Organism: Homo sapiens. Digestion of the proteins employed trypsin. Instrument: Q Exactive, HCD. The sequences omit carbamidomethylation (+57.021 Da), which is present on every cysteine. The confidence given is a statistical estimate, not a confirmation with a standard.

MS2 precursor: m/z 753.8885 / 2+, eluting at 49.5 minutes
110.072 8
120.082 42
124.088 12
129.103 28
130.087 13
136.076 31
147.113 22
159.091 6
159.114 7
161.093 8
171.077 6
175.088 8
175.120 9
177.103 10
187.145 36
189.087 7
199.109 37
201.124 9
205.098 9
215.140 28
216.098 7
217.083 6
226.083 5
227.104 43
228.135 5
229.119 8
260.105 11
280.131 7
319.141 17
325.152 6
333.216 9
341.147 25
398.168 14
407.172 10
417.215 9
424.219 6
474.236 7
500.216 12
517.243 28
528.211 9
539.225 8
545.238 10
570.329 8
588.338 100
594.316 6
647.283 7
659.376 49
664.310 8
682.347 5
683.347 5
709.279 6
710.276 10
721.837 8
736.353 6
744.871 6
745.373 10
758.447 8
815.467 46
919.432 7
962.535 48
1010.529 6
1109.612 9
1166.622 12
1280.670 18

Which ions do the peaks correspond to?
588.338 [y6] | 659.376 [y7] | 962.535 [y10] | 815.467 [y9] | 227.104 [b2] | 120.082 [Imm-F] | 199.109 [a2] | 129.103 [y1-H2O] | 517.243 [a5] | 341.147 [b3] | 147.113 [y1] | 1280.670 [y13] | 319.141 [NGF internal] | 398.168 [b4] | 130.087 [y1-NH3] | 1166.622 [y12] | 545.238 [b5] | 177.103 [GF-CO internal] | 745.373 [prec-NH3++] | 205.098 [GF internal] | 333.216 [y3] | 528.211 [b5-NH3] | 1109.612 [y11] | 570.329 [y6-H2O] | 758.447 [y8] | 161.093 [TS-CO internal] | 189.087 [TS internal] | 919.432 [b9] | 171.077 [TS-H2O internal] | 228.135 [GVA internal]

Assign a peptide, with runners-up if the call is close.
PENGFFGVAPGTSVK (prob. 0.99)

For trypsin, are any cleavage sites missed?
No, none.

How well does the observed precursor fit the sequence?
Theoretical m/z 753.8830; mass error +7.3 ppm.

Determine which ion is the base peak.
The peak at m/z 588.338 is assigned to y6, which represents the last 6 residues (PGTSVK), charge 1+.